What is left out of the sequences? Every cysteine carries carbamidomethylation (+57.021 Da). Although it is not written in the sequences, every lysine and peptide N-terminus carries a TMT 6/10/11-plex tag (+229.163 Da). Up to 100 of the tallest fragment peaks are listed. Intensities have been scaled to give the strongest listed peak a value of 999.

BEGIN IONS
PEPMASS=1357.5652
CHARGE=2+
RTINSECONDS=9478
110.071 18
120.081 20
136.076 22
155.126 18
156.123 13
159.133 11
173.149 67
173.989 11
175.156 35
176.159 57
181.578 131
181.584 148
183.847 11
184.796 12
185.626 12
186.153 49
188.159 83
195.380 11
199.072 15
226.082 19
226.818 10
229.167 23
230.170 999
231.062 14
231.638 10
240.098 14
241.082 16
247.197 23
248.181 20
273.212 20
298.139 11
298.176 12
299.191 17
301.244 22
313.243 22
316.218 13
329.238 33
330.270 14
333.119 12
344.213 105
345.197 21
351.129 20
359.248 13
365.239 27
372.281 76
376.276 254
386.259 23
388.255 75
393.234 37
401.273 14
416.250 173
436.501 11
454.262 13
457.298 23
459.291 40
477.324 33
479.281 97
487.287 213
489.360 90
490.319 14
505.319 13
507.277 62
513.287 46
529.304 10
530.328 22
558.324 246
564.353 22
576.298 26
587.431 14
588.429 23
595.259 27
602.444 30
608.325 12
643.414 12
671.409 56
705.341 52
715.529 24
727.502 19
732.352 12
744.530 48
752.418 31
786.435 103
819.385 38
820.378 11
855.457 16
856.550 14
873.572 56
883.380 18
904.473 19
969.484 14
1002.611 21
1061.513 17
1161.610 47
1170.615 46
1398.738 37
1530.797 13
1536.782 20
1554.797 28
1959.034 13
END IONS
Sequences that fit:
1. WAAIDS[Phospho]S[Phospho]S[Phospho]S[Phospho]EEEERVIK [0.95]
Modified residues: phosphorylation on S6, phosphorylation on S7, phosphorylation on S8 and phosphorylation on S9; Molecular formula: C98[13C]8H174N24[15N]2O48P4; Calculated mass: 2713.1133 Da; Share of listed intensity explained: 53%; Species: Plasmodium falciparum; Neutral mass: 2713.116 Da; Residues the ladder does not order: S6-E11
Matched peaks: whole tag = 230.17, y1-NH3 = 359.25, y1 = 376.28, a1 = 388.26, b1 = 416.25, a2 = 459.29, b2 = 487.29, y2 = 489.36, a3 = 530.33, b3 = 558.32, y3 = 588.43, a4 = 643.41, b4 = 671.41, y9-H2O^2 = 705.34, y4-NH3 = 727.50, y4 = 744.53, b5 = 786.44, b6-H3PO4 = 855.46, y5-NH3 = 856.55, y5 = 873.57, y6 = 1002.61

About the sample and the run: Organism of origin: Plasmodium falciparum 3D7. Experimental condition: strain: 3D7 DiCre PP7-HA:loxP; material: schizonts (saponin-lysed parasite pellet); medium: RPMI 1640 with Albumax II in human erythrocytes; extract: SMOAC phosphopeptide enrichment, basic reversed-phase fractionation; tmt channels: vehicle (DMSO) vs rapamycin-induced PP7 disruption, 5 each; fraction: fraction 4. Enzyme: trypsin. MS2 spectra: HCD, acquired on Orbitrap Eclipse.